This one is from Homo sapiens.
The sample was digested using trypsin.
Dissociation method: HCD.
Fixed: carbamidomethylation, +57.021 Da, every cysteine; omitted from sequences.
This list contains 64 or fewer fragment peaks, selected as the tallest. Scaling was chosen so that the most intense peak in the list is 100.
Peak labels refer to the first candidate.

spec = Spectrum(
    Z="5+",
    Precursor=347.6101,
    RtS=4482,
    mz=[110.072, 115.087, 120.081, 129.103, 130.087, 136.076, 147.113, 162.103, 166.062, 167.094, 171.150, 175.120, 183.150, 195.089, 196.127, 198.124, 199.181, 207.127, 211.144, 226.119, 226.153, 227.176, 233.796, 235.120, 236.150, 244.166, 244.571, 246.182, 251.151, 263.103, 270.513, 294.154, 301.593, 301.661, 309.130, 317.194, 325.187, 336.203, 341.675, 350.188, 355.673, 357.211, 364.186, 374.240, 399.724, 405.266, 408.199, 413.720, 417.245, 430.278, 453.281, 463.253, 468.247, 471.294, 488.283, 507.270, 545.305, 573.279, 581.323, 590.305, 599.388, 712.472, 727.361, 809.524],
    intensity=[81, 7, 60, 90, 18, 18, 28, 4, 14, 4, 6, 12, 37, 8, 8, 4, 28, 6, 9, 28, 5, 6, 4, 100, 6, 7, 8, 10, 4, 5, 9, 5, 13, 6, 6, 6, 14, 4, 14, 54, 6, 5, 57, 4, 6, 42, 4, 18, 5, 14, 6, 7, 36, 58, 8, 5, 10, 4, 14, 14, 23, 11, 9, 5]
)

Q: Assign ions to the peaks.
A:
147.11: y1+ +K
246.18: y2+ +V
374.24: y3+ +Q
471.29: y4+ +P
236.15: y4++
599.39: y5+ +K
712.47: y6+ +I
809.52: y7+ +P
405.27: y7++
270.51: y7+++
235.12: b2+ +PH
590.31: b6+
727.36: b7+ +H
364.19: b7++
413.72: b8++ +V
463.25: b9++ +V
129.10: y1-H2O+
130.09: y1-NH3+
357.21: y3-NH3+
453.28: y4-H2O+
573.28: b6-NH3+
355.67: b7-NH3++
207.13: a2+
167.09: GH-CO internal
183.15: PI-CO internal
195.09: GH internal
198.12: PQ-CO internal
211.14: PI internal
226.12: PQ internal
226.15: KP internal
251.15: HL internal
294.15: GHV internal
309.13: NGH internal
325.19: PQV internal
336.20: HVV internal
408.20: NGHV internal
110.07: imm(H)

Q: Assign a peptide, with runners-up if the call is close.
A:
  PHLANGHVVPIKPQVK (0.99)

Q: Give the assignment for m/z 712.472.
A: m/z 712.472 = y6+; the last 6 residues (IKPQVK), charge 1+.